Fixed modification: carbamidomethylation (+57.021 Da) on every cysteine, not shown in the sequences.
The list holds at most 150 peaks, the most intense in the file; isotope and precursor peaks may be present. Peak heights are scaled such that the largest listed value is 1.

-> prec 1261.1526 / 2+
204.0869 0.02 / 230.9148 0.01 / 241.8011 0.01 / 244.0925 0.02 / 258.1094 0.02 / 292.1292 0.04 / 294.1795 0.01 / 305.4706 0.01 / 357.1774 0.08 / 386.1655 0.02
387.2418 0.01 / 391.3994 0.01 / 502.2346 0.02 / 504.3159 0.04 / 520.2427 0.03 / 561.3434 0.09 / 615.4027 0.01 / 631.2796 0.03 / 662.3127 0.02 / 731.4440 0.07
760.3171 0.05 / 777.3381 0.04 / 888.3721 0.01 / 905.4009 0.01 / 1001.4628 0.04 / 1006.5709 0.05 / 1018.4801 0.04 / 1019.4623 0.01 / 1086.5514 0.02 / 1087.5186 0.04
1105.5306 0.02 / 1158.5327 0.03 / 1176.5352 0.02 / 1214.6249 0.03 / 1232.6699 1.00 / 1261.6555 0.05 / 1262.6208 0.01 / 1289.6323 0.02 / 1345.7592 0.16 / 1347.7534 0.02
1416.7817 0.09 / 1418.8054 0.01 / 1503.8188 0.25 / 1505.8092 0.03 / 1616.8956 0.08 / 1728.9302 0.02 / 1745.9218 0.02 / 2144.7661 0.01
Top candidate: QDIYQEQLSAIPEFQGLGPLFK
Est. probability: 0.99
Lower-ranked matches: -
Chemical formula: C117H177N27O35 | Precursor error: +0.2 ppm | Share of listed intensity explained: 87% | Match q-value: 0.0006 | From protein: Coatomer subunit gamma-2 (copg2, Q9PUE4) | Taxon: Danio rerio | Observed mass: 2520.291 Da
What each peak is: 294.1795 -> y2, 504.3159 -> y4, 561.3434 -> y5, 731.4440 -> y7, 1006.5709 -> y9, 1232.6699 -> y11, 1345.7592 -> y12, 1416.7817 -> y13, 1503.8188 -> y14, 1616.8956 -> y15, 244.0925 -> b2, 357.1774 -> b3, 520.2427 -> b4, 777.3381 -> b6, 905.4009 -> b7, 1018.4801 -> b8, 1105.5306 -> b9, 1176.5352 -> b10, 1289.6323 -> b11, 502.2346 -> b4-H2O, 631.2796 -> b5-NH3, 760.3171 -> b6-NH3, 888.3721 -> b7-NH3, 1001.4628 -> b8-NH3, 1087.5186 -> b9-H2O, 1158.5327 -> b10-H2O, 258.1094 -> int(QE), 292.1292 -> int(YQ), 386.1655 -> int(QEQ)

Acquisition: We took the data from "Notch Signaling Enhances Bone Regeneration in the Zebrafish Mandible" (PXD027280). The sample material stems from Danio rerio. Experimental condition: material: regenerating mandible tissue. The enzyme used for digestion was trypsin. Instrument = Q Exactive HF. These are deconvoluted peaks, so an ion of higher charge, the precursor included, can appear at its 1+ m/z.